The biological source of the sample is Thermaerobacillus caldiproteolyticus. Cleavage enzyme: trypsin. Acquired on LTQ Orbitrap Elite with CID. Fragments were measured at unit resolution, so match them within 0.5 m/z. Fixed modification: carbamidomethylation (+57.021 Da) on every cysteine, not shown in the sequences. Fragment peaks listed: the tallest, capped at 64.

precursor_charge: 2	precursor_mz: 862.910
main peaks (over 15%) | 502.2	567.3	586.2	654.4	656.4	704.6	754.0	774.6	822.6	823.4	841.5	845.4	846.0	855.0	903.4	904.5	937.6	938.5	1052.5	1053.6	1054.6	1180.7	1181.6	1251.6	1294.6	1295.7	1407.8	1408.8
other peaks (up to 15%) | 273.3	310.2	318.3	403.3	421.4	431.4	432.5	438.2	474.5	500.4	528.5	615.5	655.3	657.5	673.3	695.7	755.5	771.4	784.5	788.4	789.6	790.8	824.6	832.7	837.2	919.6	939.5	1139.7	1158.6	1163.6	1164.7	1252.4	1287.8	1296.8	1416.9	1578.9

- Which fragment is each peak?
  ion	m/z
y2	310.2
y3	438.2
y4	567.3
y5	654.4
y7	822.6
y8	937.6
y9	1052.5
y10	1180.7
y11	1294.6
y12	1407.8
y12++	704.6
y13++	754.0
y14++	789.6
b3	318.3
b4	431.4
b6	673.3
b7	788.4
b8	903.4
b11	1158.6
b12	1287.8
b14	1578.9
y3-NH3	421.4
y8-H2O	919.6
y10-NH3	1163.6
b5-NH3	528.5
b6-NH3	656.4
b7-NH3	771.4
a4	403.3
y5 iso1	655.3
b6-NH3 iso1	657.5
y7 iso1	823.4
b8 iso1	904.5
y8 iso1	938.5
y9 iso1	1053.6
y10-NH3 iso1	1164.7
y10 iso1	1181.6
y11 iso1	1295.7
y12 iso1	1408.8

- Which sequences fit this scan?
  FAVLNQDDPASEQYK 99%

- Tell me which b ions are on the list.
  b3, b4, b6, b7, b8, b11, b12 and b14.